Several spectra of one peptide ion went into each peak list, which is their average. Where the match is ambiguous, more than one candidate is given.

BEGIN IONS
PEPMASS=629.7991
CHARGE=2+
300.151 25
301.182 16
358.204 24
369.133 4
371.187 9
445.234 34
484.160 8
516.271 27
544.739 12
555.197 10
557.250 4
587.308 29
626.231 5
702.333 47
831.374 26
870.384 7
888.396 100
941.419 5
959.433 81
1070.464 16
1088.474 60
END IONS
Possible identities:
1. AVEAGEDAASGPGK (prob. 99%)
Mods: none
Matched intensity: 95%
Cleavages seen: 10 of 13
Order not shown by the fragments: A1-V2, P12-K14
Fragment assignments:
| m/z | ion |
|---|---|
| 301.182 | y3 |
| 358.204 | y4 |
| 445.234 | y5 |
| 516.271 | y6 |
| 587.308 | y7 |
| 702.333 | y8 |
| 831.374 | y9 |
| 888.396 | y10 |
| 959.433 | y11 |
| 1088.474 | y12 |
| 544.739 | y12^2+ |
| 300.151 | b3 |
| 371.187 | b4 |
| 557.250 | b6 |
| 870.384 | y10-H2O |
| 941.419 | y11-H2O |
| 1070.464 | y12-H2O |

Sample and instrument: The sample originates from Zea mays. The experiment used CID for fragmentation.